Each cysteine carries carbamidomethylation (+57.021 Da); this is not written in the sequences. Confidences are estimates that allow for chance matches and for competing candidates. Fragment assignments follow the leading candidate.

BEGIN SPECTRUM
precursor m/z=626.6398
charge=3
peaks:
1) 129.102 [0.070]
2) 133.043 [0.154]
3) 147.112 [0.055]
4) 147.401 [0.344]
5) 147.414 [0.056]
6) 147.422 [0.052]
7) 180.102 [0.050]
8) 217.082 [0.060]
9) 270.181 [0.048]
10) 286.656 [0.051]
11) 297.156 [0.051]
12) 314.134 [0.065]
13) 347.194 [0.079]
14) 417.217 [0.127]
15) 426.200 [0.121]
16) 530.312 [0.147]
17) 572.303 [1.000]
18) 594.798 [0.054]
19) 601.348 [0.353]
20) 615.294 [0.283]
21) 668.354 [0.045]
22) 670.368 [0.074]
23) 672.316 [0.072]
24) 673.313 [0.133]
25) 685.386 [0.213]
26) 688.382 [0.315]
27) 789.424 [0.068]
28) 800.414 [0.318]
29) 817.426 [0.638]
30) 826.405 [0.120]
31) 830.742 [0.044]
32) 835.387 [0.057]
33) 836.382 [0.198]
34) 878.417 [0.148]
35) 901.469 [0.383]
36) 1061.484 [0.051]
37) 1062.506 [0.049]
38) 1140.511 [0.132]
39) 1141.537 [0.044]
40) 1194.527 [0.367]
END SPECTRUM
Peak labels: [(147.112, "y_1"), (347.194, "y_3"), (572.303, "y_5"), (286.656, "y_5++"), (685.386, "y_6"), (800.414, "y_7"), (901.469, "y_8"), (1061.484, "y_9"), (417.217, "b_3"), (530.312, "b_4"), (601.348, "b_5"), (688.382, "b_6"), (817.426, "b_7"), (129.102, "y_1-H2O"), (668.354, "y_6-NH3"), (670.368, "b_6-H2O"), (789.424, "a_7"), (217.082, "int. SE"), (297.156, "int. PQA"), (426.200, "int. PQAE"), (133.043, "immonium C(cam)")]
Interpretation: RPYLASECTDLPQAEK (99%)
Calculated monoisotopic mass: 1876.8989 Da
Error: -0.7 ppm
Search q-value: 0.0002
Order not fixed by the main ion series: R1-Y3, P12-Q13, A14-E15

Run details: The study covers Spodoptera frugiperda and Trichoplusia ni. Sample conditions: strain: High Five; material: cells; extract: tryptic peptides, high pH reversed-phase prefractionated; method: MaxQuant Andromeda peak list, HCD FTMS. Digestion: trypsin. Fragment m/z values are singly charged equivalents where a charge could be assigned, and as recorded otherwise.